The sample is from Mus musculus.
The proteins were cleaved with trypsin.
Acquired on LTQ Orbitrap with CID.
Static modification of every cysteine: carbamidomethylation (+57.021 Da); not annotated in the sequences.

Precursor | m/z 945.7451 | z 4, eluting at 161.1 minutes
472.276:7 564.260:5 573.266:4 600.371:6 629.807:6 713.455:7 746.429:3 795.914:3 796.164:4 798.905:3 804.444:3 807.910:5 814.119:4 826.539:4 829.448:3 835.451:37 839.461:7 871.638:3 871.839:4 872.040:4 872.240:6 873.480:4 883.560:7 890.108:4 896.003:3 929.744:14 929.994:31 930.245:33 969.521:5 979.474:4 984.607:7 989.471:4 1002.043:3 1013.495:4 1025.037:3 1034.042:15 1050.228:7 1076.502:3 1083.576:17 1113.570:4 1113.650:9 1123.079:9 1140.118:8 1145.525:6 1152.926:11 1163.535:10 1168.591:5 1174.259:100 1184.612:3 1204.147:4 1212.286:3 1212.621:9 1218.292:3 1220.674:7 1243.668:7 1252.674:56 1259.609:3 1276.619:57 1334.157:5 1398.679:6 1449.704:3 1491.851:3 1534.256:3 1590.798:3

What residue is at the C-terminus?
Lysine, symbol K.

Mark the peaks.
472.276: y4
600.371: y5 +K
713.455: y6 +L
826.539: y7 +L
883.560: y8 +G
984.607: y9 +T
1113.650: y10 +E
1491.851: y13 +HQI
746.429: y13++
839.461: y15++ +AD
896.003: y16++ +I
969.521: y17++ +M[Oxidation]
1034.042: y18++ +E
1083.576: y19++ +V
1140.118: y20++ +L
1204.147: y21++ +Q
1252.674: y22++ +P
835.451: y22+++
989.471: b9
1076.502: b10 +S
1163.535: b11 +S
1276.619: b12 +L
807.910: b15++ +PQL
1334.157: b24++
1398.679: b25++ +E
1534.256: b28++ +TGL
1590.798: b29++ +L
1174.259: b32+++ +KPD
1002.043: y18-CH4SO++
1025.037: y18-H2O++
1220.674: y22-CH4SO++
1243.668: y22-H2O++
1145.525: b11-H2O
573.266: b11-H2O++
1212.621: b12-CH4SO
629.807: b12-H2O++
798.905: b15-H2O++
929.744: precursor-CH4SO++++
929.994: precursor-CH4SO++++ isotope
930.245: precursor-CH4SO++++ 2nd isotope

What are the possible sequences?
GSIM[Oxidation]LDREASSLPQLVEM[Oxidation]IADHQIETGLLKPDLK 0.99

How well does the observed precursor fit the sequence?
The error is +0.7 ppm relative to the theoretical m/z of 945.7444.

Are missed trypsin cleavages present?
Cleavage was missed after R7, for a total of 1.

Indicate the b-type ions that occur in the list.
b9, b10, b11, b12, b15, b24, b25, b28, b29 and b32.